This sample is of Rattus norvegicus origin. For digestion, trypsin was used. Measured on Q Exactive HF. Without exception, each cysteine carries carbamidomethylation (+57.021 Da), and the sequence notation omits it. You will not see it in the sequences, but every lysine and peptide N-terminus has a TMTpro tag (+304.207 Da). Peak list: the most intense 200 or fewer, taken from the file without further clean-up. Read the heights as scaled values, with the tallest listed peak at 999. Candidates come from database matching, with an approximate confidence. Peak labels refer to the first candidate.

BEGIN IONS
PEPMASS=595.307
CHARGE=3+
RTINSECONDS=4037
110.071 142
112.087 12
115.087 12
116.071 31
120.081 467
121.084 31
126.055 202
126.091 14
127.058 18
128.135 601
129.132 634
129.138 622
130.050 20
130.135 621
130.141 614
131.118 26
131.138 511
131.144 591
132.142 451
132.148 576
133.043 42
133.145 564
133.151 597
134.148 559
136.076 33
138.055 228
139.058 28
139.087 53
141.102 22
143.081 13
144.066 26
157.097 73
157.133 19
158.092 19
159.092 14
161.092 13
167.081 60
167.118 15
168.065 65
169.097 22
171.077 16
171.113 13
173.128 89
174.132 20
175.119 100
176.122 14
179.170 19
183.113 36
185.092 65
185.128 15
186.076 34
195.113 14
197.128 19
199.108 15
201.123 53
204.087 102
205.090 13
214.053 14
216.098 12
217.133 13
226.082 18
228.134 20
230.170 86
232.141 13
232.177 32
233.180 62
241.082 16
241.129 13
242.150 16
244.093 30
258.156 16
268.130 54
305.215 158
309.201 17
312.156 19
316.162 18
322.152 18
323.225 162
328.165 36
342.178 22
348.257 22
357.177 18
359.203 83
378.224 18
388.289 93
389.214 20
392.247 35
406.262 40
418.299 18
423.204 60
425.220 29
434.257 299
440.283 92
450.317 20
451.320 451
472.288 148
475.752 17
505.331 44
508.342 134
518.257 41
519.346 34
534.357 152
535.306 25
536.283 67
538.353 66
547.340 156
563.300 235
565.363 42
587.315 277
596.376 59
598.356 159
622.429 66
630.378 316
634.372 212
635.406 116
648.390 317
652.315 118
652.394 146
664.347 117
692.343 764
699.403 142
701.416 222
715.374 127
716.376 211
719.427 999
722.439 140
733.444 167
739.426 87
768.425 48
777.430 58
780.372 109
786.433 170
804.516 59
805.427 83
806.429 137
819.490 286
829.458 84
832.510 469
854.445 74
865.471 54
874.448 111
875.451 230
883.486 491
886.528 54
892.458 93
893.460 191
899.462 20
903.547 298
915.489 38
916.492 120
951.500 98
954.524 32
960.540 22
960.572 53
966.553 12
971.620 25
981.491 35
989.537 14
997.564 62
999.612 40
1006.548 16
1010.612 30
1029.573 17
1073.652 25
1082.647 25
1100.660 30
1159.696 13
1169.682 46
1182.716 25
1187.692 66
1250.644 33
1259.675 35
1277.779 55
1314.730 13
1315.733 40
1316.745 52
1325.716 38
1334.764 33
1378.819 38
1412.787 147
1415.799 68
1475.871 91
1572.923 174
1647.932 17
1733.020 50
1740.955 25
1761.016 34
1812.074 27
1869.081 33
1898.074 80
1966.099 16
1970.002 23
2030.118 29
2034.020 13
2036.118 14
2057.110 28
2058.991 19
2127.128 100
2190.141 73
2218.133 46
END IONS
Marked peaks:
y1 +R: 175.12
y2 +M[+15.9949]: 322.15
y3 +T: 423.20
y4 +I: 536.28
b1 +E: 434.26
b2 +E: 563.30
b3 +E: 692.34
b4 +L: 805.43
b5 +S: 892.46
y1-NH3: 158.09
y2-CH4SO: 258.16
y3-CH4SO: 359.20
y4-CH4SO: 472.29
y5-CH4SO: 587.32
y6-CH4SO: 715.37
y8-CH4SO: 915.49
b5-H2O: 874.45
a1: 406.26
a2: 535.31
a3: 664.35
a4: 777.43
immonium R-NH3: 112.09
whole tag: 305.22
tag reporter: 128.14
tag reporter: 129.13
tag reporter: 129.14
tag reporter: 130.14
tag reporter: 130.14
tag reporter: 131.14
tag reporter: 131.14
tag reporter: 132.14
tag reporter: 132.15
tag reporter: 133.15
tag reporter: 133.15
tag reporter: 134.15
y1 M+1: 176.12
Ranking:
- EEELSLQDITM[+15.9949]R, 90%
Theoretical neutral mass: 1782.8994 Da | Bond coverage: 9 of 11 | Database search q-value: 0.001 | From protein: Actin-binding protein WASF1 (Wasf1, Q5BJU7) | Taxon: Rattus norvegicus | Stretches of unproven order: L6-D8